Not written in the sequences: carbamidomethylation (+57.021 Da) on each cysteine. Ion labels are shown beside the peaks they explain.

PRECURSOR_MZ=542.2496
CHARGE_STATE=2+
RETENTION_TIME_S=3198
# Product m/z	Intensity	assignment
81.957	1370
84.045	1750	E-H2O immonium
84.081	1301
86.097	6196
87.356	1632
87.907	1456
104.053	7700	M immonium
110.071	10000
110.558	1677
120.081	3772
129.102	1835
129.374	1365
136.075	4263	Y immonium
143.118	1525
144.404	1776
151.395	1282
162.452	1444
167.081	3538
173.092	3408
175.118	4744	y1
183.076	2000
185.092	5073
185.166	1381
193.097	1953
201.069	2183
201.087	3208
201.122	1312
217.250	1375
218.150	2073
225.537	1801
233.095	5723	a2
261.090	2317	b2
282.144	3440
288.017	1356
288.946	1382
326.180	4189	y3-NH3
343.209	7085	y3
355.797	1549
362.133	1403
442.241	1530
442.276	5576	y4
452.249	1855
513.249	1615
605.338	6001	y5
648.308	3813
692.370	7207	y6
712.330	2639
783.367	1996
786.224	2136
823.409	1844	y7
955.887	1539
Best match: EMMSYVPAR
ID confidence: 99%
Modified residues: none
Elemental formula: C46H74N12O14S2
Calculated monoisotopic mass: 1082.4889 Da
Precursor error: -3.9 ppm
Share of listed intensity explained: 39%
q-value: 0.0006
Protein: High mobility group-T protein-like (LOC115594324, A0A671YGC2)
Protein's organism: Sparus aurata
Observed mass: 1082.485 Da
Order not fixed by the main ion series: E1-M2, P7-A8

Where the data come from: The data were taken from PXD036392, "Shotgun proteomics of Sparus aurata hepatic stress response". Source species: Sparus aurata. Conditions of this sample: material: liver; trial: overcrowding; time: 54 days. Protease: trypsin. Spectrometer: Q Exactive.